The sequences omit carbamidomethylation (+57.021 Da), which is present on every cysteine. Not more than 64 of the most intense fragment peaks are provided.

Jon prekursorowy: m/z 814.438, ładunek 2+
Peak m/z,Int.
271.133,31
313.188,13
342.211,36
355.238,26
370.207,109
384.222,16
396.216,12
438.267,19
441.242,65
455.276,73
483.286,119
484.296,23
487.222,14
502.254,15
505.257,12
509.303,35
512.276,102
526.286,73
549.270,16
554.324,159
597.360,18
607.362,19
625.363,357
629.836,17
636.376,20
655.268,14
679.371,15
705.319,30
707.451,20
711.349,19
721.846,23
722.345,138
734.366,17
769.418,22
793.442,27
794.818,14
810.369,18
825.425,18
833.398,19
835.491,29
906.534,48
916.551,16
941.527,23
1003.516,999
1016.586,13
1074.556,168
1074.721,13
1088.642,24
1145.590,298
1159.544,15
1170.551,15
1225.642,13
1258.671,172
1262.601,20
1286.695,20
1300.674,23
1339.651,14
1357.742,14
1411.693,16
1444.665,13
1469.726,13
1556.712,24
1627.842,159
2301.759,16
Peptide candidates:
- AGAAVIAAPIAPFESSR [90%]
Mods: none
Chemical formula: C73H118N20O22
Share of listed intensity explained: 70%
Cleavages seen: 7 of 16
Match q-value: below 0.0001
Protein: Sulfate adenylyltransferase (MET3, A0A9W4UIT9)
Position in protein: 468-484
Protein's organism: Periconia digitata
Observed mass: 1626.861 Da
Ion assignments:
271.133: b4
342.211: a5
370.207: b5
483.286: b6
502.254: y9++
554.324: b7
607.362: b8-H2O
625.363: b8
629.836: y12++
679.371: y13++
705.319: y6-NH3
722.345: y6
835.491: b10
906.534: b11
1003.516: y9
1074.556: y10
1145.590: y11
1258.671: y12
1357.742: y13

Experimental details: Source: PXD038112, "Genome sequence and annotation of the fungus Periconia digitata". Organism of origin: Periconia digitata. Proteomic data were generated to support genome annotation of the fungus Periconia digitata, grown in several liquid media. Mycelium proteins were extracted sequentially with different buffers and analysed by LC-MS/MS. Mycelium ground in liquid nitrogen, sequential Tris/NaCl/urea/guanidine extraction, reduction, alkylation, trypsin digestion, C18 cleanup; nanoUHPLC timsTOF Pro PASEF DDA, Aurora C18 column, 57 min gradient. The protease used was trypsin. What were the spectra measured on? timsTOF Pro.